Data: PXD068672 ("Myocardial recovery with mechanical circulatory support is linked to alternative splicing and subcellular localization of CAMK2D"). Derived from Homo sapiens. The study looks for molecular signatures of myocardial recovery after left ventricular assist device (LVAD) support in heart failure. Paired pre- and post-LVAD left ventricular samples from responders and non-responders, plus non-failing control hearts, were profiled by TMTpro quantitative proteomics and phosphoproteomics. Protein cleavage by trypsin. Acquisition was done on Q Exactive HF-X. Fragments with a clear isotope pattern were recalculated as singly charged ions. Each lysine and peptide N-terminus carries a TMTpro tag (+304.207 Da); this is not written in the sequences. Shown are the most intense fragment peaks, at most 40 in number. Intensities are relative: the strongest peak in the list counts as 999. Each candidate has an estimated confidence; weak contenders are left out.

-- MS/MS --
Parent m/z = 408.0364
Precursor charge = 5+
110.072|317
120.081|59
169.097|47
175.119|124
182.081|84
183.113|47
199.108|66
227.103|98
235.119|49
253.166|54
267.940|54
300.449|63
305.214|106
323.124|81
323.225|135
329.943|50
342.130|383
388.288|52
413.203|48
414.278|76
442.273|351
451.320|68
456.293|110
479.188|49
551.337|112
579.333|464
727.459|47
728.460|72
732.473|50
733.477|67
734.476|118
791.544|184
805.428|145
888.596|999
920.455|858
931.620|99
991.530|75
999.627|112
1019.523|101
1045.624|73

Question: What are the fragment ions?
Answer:
| m/z | ion |
|---|---|
| 451.320 | y(1) +K |
| 791.544 | y(4) +ALR |
| 888.596 | y(5) +P |
| 442.273 | b(1) +H |
| 579.333 | b(2) +H |
| 805.428 | b(4) +PE |
| 920.455 | b(5) +D |
| 1019.523 | b(6) +V |
| 999.627 | y(6)-H2O |
| 414.278 | a(1) |
| 551.337 | a(2) |
| 991.530 | a(6) |
| 169.097 | internal PA |
| 199.108 | internal PE-CO |
| 227.103 | internal PE |
| 235.119 | internal HP |
| 342.130 | internal PED |
| 479.188 | internal HPED |
| 110.072 | Imm-H |
| 305.214 | tag ion |

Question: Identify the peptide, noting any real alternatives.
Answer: HHPEDVEPALRK
Certainty: almost certain, 99%

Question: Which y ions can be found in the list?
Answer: y1, y4 and y5.